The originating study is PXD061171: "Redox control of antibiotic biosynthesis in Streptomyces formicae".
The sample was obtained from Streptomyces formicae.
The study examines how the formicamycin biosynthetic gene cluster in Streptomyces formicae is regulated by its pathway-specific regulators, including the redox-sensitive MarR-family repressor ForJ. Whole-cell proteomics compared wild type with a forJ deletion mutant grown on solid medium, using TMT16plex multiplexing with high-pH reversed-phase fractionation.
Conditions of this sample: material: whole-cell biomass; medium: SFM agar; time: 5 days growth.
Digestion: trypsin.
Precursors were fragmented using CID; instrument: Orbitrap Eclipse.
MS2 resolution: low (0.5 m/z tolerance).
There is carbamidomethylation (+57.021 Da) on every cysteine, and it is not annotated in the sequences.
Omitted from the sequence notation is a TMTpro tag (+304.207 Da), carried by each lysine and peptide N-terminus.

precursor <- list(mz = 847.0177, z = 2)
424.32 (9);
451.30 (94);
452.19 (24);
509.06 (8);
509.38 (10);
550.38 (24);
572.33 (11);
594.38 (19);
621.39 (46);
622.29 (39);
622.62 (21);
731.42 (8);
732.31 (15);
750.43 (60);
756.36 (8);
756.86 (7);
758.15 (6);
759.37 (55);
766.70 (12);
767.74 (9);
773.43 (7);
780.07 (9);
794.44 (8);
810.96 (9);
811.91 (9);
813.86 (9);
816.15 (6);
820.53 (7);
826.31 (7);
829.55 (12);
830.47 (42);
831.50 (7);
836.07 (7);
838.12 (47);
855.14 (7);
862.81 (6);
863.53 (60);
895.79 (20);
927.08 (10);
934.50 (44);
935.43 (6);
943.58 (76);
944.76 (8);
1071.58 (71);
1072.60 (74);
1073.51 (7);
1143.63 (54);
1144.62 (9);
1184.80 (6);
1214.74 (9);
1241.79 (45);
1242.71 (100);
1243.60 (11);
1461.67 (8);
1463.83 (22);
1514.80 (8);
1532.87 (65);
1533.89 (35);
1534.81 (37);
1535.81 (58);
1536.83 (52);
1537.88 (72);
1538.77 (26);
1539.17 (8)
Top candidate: FGLHAIEAVK - 0.99
Chemical formula: C67[13C]14H131N15[15N]4O19; Precursor mass error: -0.7 ppm; Matched intensity: 60%; Bonds covered: 9 of 9; Taxon: Streptomyces formicae; Measured neutral mass: 1692.021 Da
Ions assigned: 451.30 is y1+, 550.38 is y2+, 621.39 is y3+, 750.43 is y4+, 863.53 is y5+, 934.50 is y6+, 1071.58 is y7+, 1184.80 is y8+, 1241.79 is y9+, 509.38 is b2+, 759.37 is b4+, 830.47 is b5+, 943.58 is b6+, 1072.60 is b7+, 1143.63 is b8+, 572.33 is b8++, 1242.71 is b9+, 424.32 is a1+, 594.38 is a3+, 731.42 is a4+, 1214.74 is a9+, 838.12 is p-H2O++, 831.50 is b5+ isotope, 935.43 is y6+ isotope, 944.76 is b6+ isotope, 1073.51 is b7+ isotope, 1144.62 is b8+ isotope, 1243.60 is b9+ isotope